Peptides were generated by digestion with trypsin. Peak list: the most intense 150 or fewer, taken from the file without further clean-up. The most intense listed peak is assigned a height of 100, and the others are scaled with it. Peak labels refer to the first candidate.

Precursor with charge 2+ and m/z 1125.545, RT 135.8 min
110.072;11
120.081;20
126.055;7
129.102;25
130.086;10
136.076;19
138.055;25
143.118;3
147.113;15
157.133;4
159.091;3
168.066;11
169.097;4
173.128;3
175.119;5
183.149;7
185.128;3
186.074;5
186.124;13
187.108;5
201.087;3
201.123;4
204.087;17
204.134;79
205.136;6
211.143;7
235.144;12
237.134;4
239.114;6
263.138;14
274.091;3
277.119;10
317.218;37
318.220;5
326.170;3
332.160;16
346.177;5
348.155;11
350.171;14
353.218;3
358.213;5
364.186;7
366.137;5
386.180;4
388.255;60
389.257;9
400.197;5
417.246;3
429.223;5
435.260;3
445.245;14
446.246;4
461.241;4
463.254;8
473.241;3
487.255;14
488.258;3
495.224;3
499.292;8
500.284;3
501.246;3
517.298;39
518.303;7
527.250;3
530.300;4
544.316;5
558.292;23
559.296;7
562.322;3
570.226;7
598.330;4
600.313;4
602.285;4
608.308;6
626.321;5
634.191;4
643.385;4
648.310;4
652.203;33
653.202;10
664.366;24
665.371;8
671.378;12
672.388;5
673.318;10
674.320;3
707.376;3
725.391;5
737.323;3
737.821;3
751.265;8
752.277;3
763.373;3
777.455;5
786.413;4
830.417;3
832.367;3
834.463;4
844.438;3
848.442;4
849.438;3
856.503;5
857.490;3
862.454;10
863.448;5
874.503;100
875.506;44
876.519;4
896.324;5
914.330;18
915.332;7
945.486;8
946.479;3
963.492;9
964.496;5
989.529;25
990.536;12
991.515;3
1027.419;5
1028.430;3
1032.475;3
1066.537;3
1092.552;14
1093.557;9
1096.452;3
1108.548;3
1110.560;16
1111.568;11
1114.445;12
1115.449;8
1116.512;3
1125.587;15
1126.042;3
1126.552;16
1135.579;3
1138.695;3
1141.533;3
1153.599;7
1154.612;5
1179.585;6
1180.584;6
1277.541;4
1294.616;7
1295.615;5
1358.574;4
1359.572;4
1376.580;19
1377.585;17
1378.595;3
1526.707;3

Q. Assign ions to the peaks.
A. 147.113 y1, 204.134 y2, 317.218 y3, 388.255 y4, 517.298 y5, 664.366 y6, 777.455 y7, 874.503 y8, 989.529 y9, 263.138 b2, 350.171 b3, 463.254 b4, 626.321 b5, 725.391 b6, 963.492 b8, 1110.560 b9, 1376.580 b11, 737.323 b12^2+, 129.102 y1-18, 130.086 y1-17, 186.124 y2-18, 187.108 y2-17, 499.292 y5-18, 332.160 b3-18, 445.245 b4-18, 608.308 b5-18, 707.376 b6-18, 844.438 b7-18, 945.486 b8-18, 1092.552 b9-18, 1358.574 b11-18, 235.144 a2, 435.260 a4, 157.133 internal-AI-28, 173.128 internal-SI-28, 183.149 internal-PL-28, 185.128 internal-AI, 201.087 internal-EA, 201.123 internal-SI, 211.143 internal-PL, 237.134 internal-VH, 239.114 internal-HT, 277.119 internal-FE, 326.170 internal-DPL, 346.177 internal-YSI-18, 348.155 internal-FEA, 358.213 internal-PLF, 364.186 internal-YSI, 386.180 internal-HTF, 400.197 internal-YVH, 461.241 internal-LFEA, 473.241 internal-DPLF, 487.255 internal-PLFE, 501.246 internal-YVHT, 527.250 internal-YSIY, 558.292 internal-PLFEA, 671.378 internal-PLFEAI, 110.072 imm(H), 120.081 imm(F), 136.076 imm(Y), 205.136 y2 13C, 318.220 y3 13C, 389.257 y4 13C, 446.246 b4-18 13C, 488.258 internal-PLFE 13C, 518.303 y5 13C, 559.296 internal-PLFEA 13C, 665.371 y6 13C, 737.821 b12^2+ 13C, 875.506 y8 13C, 964.496 b8 13C, 990.536 y9 13C, 1093.557 b9-18 13C, 1111.568 b9 13C, 1359.572 b11-18 13C, 1377.585 b11 13C, 1378.595 b11 13C2

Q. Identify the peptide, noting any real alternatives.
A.
#1 VYSIYVHTFC[Trioxidation]DPLFEAIGK, probability 0.90

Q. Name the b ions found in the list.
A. b2, b3, b4, b5, b6, b8, b9, b11 and b12.

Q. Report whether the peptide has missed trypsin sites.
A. It has none.

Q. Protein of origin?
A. Caveolin-1 (Cav1, P49817), residues 147 to 165.

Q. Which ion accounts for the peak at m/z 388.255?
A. The identity of the m/z 388.255 peak is y4: the last 4 residues (AIGK), charge 1+.